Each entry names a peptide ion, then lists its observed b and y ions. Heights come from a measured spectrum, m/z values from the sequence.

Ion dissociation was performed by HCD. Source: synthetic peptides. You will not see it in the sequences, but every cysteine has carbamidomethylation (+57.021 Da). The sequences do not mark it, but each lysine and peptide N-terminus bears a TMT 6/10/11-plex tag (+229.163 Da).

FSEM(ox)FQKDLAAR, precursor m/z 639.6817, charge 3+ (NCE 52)
175.119 999 y1
246.156 130 y2
317.193 150 y3
377.239 370 b1
430.277 919 y4
464.271 310 b2
545.304 80 y5
589.348 20 y8(2+)
593.313 440 b3
727.387 20 y10(2+)
740.349 20 b4

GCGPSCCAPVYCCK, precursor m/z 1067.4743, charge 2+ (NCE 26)
287.192 60 b1
376.276 120 y1
447.222 160 b2
504.244 150 b3
536.306 210 y2
688.329 70 b5
696.337 300 y3
844.367 70 y12(2+)
848.359 210 b6
859.400 440 y4
924.382 90 y13(2+)
1008.390 200 b7
1055.521 999 y6
1079.427 929 b8
1126.559 310 y7
1275.548 490 b10
1286.589 170 y8
1438.611 260 b11
1446.620 150 y9
1687.726 120 y12
1758.673 90 b13

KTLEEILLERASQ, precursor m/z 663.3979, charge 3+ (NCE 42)
147.076 160 y1
234.108 120 y2
294.218 140 b1(2+)
305.146 20 y3
344.742 230 b2(2+)
401.284 180 b3(2+)
461.247 170 y4
465.805 440 b4(2+)
530.326 999 b5(2+)
586.868 579 b6(2+)
590.289 100 y5
643.410 390 b7(2+)
699.952 70 b8(2+)
703.373 200 y6
764.474 60 b9(2+)
816.457 230 y7
929.541 130 y8
1058.584 90 y9
1172.729 30 b6
1187.627 80 y10
1285.813 20 b7
1300.711 40 y11
1401.758 40 y12

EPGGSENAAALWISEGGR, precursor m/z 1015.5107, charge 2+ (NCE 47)
175.119 440 y1
232.140 70 y2
289.162 629 y3
359.213 999 b1
418.204 110 y4
456.266 80 b2
505.237 170 y5
513.287 100 b3
570.308 140 b4
618.321 110 y6
657.341 120 b5
786.383 160 b6
804.400 80 y7
900.426 130 b7
917.484 40 y8
971.463 80 b8
988.521 40 y9
1042.500 90 b9
1059.558 30 y10
1113.537 50 b10
1130.595 30 y11
1244.638 30 y12
1671.808 20 y17

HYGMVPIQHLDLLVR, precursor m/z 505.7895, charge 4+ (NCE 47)
175.119 340 y1
184.118 40 b1(2+)
265.650 190 b2(2+)
274.187 70 y2
294.161 559 b3(2+)
359.681 60 b4(2+)
367.229 999 b1
387.271 80 y3
409.215 30 b5(2+)
433.266 70 y7(2+)
500.355 420 y4
530.292 180 b2
587.314 679 b3
615.382 230 y5
718.354 230 b4
728.466 250 y6
817.423 60 b5
865.525 170 y7
993.584 70 y8
1106.668 20 y9

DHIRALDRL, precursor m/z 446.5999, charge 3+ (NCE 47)
132.102 30 y1
241.632 80 b2(2+)
288.203 200 y2
298.174 10 b3(2+)
345.197 999 b1
372.230 50 y6(2+)
376.224 80 b4(2+)
403.230 140 y3
411.743 30 b5(2+)
468.285 20 b6(2+)
482.256 470 b2
497.301 10 y8(2+)
516.314 30 y4
525.798 50 b7(2+)
587.351 80 y5
595.340 60 b3
822.478 10 b5

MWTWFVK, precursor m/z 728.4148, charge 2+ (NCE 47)
361.211 999 b1
376.276 579 y1
475.344 280 y2
547.290 360 b2
622.413 200 y3
648.338 330 b3
808.492 70 y4
834.417 90 b4
909.540 40 y5
981.485 40 b5
1095.619 10 y6

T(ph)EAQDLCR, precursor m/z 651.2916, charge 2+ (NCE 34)
175.119 410 y1
335.150 80 y2
411.184 270 b1
448.234 999 y3
540.227 90 b2
563.261 110 y4
691.319 100 y5
739.323 70 b4
762.356 230 y6
854.349 240 b5
891.399 200 y7
967.434 60 b6
1127.464 20 b7

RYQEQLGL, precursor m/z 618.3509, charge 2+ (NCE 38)
132.102 140 y1
189.123 240 y2
302.207 40 y3
386.271 80 b1
403.722 480 b4(2+)
467.751 999 b5(2+)
524.293 220 b6(2+)
549.335 70 b2
552.804 290 b7(2+)
677.393 30 b3
806.436 170 b4
934.494 220 b5
1047.578 20 b6
1104.600 30 b7